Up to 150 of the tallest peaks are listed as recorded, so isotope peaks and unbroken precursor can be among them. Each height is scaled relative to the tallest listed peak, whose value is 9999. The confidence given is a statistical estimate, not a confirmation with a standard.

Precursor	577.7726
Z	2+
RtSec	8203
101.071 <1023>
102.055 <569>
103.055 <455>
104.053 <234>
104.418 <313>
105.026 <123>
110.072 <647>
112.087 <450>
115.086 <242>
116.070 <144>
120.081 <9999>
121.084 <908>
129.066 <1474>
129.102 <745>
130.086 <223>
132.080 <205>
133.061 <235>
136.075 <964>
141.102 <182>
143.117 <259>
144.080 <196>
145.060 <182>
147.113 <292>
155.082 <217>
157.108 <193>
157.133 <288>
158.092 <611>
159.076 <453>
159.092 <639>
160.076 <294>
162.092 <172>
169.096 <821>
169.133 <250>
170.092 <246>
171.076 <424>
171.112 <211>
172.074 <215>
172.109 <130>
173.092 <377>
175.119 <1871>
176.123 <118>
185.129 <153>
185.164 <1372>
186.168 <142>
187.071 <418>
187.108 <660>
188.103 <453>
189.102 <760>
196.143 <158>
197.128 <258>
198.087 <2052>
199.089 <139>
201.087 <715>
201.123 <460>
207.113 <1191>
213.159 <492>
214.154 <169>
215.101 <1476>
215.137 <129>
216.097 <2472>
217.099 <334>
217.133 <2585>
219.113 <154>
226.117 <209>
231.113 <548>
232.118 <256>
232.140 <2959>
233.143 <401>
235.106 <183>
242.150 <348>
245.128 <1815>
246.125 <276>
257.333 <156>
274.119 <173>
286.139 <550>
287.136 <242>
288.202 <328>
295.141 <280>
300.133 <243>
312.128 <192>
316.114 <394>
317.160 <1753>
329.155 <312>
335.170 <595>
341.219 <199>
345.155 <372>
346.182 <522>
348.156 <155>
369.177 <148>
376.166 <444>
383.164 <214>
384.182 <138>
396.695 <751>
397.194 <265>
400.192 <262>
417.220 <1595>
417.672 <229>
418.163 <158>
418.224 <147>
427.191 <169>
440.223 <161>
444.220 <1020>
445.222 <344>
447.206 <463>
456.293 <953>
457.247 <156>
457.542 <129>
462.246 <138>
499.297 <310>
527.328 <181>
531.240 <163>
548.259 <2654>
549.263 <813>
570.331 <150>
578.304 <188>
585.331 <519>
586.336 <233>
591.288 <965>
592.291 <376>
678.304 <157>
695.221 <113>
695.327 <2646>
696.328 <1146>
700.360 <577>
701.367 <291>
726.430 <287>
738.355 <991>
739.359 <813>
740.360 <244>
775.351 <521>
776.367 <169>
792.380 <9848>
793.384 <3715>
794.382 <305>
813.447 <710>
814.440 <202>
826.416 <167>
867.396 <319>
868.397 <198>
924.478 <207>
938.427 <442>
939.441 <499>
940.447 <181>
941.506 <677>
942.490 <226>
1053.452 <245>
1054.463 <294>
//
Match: AGSFPFMANGR
P(correct): 99%
Modified residues: none
Elemental formula: C51H75N15O14S
Precursor mass error: -2.8 ppm
Backbone bonds with an ion: 9 of 10
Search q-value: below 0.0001
Source protein: Dihydrolipoyl dehydrogenase (lpdA_2, A0ABR4RDU7)
Location: 385-395
Taxon: Bordetella bronchiseptica
Residues the ladder does not order: A1-G2
Annotated peaks: [(120.081, "F immonium"), (792.380, "y7+"), (793.384, "y7+ M+1"), (232.140, "y2+"), (548.259, "y5+"), (695.327, "y6+"), (217.133, "internal FP-CO"), (216.097, "b3+"), (198.087, "b3-H2O+"), (175.119, "y1+"), (245.128, "internal FP"), (417.220, "y4+"), (129.066, "b2+"), (207.113, "internal SF-CO"), (696.328, "y6+ M+1"), (101.071, "a2+"), (121.084, "F immonium M+1"), (549.263, "y5+ M+1"), (396.695, "y7++"), (158.092, "y1-NH3+"), (346.182, "y3+"), (775.351, "y7-NH3+"), (939.441, "y8+"), (447.206, "internal PFMA"), (188.103, "a3+"), (112.087, "R-NH3 immonium"), (376.166, "internal PFM"), (233.143, "y2+ M+1"), (345.155, "b4-H2O+"), (217.099, "b3+ M+1"), (329.155, "y3-NH3+"), (794.382, "y7+ M+2"), (397.194, "y7++ M+1"), (400.192, "y4-NH3+"), (104.053, "M immonium"), (157.108, "y1-H2O+"), (235.106, "internal SF"), (145.060, "internal GS"), (940.447, "y8+ M+1"), (678.304, "y6-NH3+"), (418.224, "y4+ M+1"), (199.089, "b3-H2O+ M+1"), (176.123, "y1+ M+1")]
Looks chimeric with: VIQIDEPAIR/2 at m/z 577.33, with b2+ 213.159, y2+ 288.202, b3+ 341.219, y4+ 456.293, y5+ 585.331, y6+ 700.360, y7+ 813.447, y8+ 941.506

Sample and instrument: Sample organism: Bordetella bronchiseptica. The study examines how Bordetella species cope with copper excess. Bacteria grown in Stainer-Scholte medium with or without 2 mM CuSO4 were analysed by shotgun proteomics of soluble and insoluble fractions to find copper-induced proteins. Experimental condition: material: cells; medium: Stainer-Scholte medium. Digestion protease: trypsin. The mass spectrometer was Q Exactive.